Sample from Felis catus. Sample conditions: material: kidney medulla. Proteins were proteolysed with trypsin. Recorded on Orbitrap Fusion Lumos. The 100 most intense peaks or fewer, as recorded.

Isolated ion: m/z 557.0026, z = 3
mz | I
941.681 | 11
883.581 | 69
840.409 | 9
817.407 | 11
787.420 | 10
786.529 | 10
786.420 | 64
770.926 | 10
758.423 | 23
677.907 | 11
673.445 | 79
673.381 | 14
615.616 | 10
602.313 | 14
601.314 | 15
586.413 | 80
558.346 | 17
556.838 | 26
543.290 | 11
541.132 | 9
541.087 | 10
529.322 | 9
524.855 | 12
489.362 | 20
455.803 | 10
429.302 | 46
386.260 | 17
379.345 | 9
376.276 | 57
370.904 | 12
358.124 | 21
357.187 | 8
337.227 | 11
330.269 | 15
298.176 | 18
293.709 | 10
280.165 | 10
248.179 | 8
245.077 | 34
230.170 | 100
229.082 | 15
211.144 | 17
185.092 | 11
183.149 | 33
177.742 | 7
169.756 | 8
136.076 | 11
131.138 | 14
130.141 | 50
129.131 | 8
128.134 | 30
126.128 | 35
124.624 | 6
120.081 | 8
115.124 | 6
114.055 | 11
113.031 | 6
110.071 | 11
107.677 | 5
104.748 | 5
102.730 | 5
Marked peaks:
* 376.276 = y1 +K[TMT6plex]
* 489.362 = y2 +L
* 586.413 = y3 +P
* 293.709 = y3²⁺
* 673.445 = y4 +S
* 337.227 = y4²⁺
* 786.529 = y5 +I
* 883.581 = y6 +P
* 114.055 = b1 +[Acetyl]-A
* 229.082 = b2 +D
* 358.124 = b3 +E
* 786.420 = b5 +AK[TMT6plex]
* 758.423 = a5
* 183.149 = int PI-CO
* 185.092 = int SP
* 211.144 = int PI
* 245.077 = int DE
* 280.165 = int PIS-H2O
* 298.176 = int PIS
* 429.302 = int AK[TMT6plex]
* 558.346 = int EAK[TMT6plex]
* 230.170 = tag ion
* 126.128 = tag reporter
* 128.134 = tag reporter
* 129.131 = tag reporter
* 130.141 = tag reporter
* 131.138 = tag reporter
* 787.420 = b5 isotope
Putative peptide: [Acetyl]-ADEAK[TMT6plex]PISPLK[TMT6plex]
Confidence: almost certain
PTMs: acetylation on the N-terminus, a TMT 6/10/11-plex tag on K5 and a TMT 6/10/11-plex tag on K11; Chemical formula: C70[13C]8H131N15[15N]2O22; Theoretical neutral mass: 1667.9864 Da; Precursor error: -0.2 ppm; Matched intensity: 73%; Bonds covered: 9 of 10; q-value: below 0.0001; Protein: Solute carrier family 25 member 20 (SLC25A20, A0ABI8AT07); Residues: 2-12; Organism: Felis catus